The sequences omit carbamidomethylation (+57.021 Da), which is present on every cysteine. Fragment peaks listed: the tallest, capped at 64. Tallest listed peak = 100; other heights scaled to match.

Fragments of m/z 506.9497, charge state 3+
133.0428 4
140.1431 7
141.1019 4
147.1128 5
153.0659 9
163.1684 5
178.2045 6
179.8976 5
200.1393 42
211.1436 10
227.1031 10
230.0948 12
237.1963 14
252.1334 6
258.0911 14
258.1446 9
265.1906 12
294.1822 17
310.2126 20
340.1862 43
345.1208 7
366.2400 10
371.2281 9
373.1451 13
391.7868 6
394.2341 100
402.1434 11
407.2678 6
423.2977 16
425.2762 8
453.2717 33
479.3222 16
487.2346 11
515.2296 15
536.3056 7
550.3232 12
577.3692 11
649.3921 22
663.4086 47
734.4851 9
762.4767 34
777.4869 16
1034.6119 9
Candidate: NIPCSGLLSGLIFK
Probability correct: 0.90
Close rivals: nothing close
Mods: only the fixed ones | Elemental formula: C69H115N17O19S | Calculated monoisotopic mass: 1517.8276 Da | Precursor mass error: -0.2 ppm | Bond coverage: 6 of 13 | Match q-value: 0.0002 | Protein: Long-chain-fatty-acid--CoA ligase 4 (FAA4, P47912) | Residues: 400-413 | Stretches of unproven order: N1-C4, S5-L7, L8-S9, G10-L11
Assignments: 147.1128 (y1+), 294.1822 (y2+), 407.2678 (y3+), 577.3692 (y5+), 777.4869 (y7+), 1034.6119 (y10+), 200.1393 (a2+), 133.0428 (imm(C(cam)))

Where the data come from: The sample is from Saccharomyces cerevisiae. Recorded for this sample: method: Orbitrap Fusion Lumos, C-terminal FLAG tag dataset. The proteins were cleaved with trypsin.